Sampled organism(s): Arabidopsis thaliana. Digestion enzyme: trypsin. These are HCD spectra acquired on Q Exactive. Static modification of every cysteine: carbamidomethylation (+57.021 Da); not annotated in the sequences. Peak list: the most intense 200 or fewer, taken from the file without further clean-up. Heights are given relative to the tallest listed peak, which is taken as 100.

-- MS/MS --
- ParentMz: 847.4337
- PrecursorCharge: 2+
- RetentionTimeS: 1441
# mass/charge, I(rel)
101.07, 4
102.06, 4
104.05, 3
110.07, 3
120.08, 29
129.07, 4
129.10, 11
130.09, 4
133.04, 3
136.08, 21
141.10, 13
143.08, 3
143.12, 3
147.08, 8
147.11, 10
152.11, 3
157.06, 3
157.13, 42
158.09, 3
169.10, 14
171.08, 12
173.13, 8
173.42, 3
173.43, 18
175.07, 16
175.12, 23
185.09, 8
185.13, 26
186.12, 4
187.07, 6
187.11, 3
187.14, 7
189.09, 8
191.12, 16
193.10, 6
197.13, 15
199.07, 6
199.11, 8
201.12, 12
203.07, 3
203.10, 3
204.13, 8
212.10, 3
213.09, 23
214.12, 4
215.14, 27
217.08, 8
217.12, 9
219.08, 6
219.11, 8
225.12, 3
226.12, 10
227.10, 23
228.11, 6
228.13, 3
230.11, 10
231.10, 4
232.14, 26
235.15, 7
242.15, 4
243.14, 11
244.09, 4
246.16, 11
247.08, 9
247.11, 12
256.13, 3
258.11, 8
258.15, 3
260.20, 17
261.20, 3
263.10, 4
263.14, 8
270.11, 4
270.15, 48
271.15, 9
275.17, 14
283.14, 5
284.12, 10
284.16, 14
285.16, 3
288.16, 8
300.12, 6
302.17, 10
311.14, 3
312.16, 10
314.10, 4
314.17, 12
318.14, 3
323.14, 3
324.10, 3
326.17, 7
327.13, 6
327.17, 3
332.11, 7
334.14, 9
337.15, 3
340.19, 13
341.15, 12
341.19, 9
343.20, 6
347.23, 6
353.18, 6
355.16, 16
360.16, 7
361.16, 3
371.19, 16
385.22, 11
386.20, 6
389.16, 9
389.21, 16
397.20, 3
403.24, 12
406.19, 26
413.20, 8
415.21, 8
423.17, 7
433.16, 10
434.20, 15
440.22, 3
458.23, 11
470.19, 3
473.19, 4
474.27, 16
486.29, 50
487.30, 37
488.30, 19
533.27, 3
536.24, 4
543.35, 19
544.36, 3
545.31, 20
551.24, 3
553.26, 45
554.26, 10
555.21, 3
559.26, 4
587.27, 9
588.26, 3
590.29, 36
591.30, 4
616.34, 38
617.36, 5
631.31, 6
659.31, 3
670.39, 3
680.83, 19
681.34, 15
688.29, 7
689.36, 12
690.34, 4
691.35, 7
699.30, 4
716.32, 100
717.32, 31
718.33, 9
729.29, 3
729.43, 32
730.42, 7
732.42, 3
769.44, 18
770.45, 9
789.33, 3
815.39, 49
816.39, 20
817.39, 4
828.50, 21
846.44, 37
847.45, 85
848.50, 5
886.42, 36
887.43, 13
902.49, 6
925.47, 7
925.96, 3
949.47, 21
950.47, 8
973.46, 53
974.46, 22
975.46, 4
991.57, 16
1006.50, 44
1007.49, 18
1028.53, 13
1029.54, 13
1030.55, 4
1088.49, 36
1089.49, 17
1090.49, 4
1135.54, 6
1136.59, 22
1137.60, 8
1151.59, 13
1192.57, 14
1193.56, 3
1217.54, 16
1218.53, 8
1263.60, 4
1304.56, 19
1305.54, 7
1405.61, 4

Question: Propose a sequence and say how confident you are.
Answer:
#1 AIETQCYVIAAAQAGK | 99%

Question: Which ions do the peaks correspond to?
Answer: a2 = 157.13; y7 = 616.34; y8 = 729.43; b2 = 185.13; y9 = 828.50; Imm-Y = 136.08; y6 = 545.31; y5 = 474.27; y10 = 991.57; y3 = 275.17; y11 = 1151.59; y4 = 403.24; b3 = 314.17; y1-H2O = 129.10; y4-H2O = 385.22; y1 = 147.11; b4 = 415.21; y2 = 204.13; y4-NH3 = 386.20; Imm-Q = 101.07; y2-H2O = 186.12; Imm-E = 102.06; y1-NH3 = 130.09; y3-NH3 = 258.15; b4-H2O = 397.20; Imm-C(cam) = 133.04; y2-NH3 = 187.11

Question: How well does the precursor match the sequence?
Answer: Theoretical m/z 847.4325; mass error +1.4 ppm.